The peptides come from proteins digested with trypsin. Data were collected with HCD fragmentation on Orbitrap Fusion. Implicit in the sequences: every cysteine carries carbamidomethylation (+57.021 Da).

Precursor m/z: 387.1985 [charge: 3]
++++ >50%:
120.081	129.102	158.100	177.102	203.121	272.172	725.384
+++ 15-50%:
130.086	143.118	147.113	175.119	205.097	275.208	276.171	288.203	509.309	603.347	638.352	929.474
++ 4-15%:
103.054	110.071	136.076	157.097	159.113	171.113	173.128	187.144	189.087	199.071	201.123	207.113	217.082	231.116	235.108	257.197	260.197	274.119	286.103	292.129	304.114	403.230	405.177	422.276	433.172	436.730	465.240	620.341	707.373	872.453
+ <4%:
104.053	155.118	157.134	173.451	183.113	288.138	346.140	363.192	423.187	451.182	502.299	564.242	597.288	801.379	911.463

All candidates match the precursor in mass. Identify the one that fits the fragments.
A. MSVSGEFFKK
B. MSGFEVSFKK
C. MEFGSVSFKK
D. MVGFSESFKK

Answer: D, MVGFSESFKK.

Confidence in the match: 99%
Assignments: {"immonium M": 104.053, "immonium F": 120.081, "y1-18": 129.102, "y1-17": 130.086, "y1": 147.113, "a2": 203.121, "b2": 231.116, "y2-18": 257.197, "int GFS-18": 274.119, "y2": 275.208, "int SES-18": 286.103, "b3": 288.138, "int GFS": 292.129, "int SES": 304.114, "y6^2+": 363.192, "y3": 422.276, "y7^2+": 436.730, "int FSES": 451.182, "y8^2+": 465.240, "y4": 509.309, "y5-18": 620.341, "y5": 638.352, "y6-18": 707.373, "y6": 725.384, "y7": 872.453, "y8-18": 911.463, "y8": 929.474}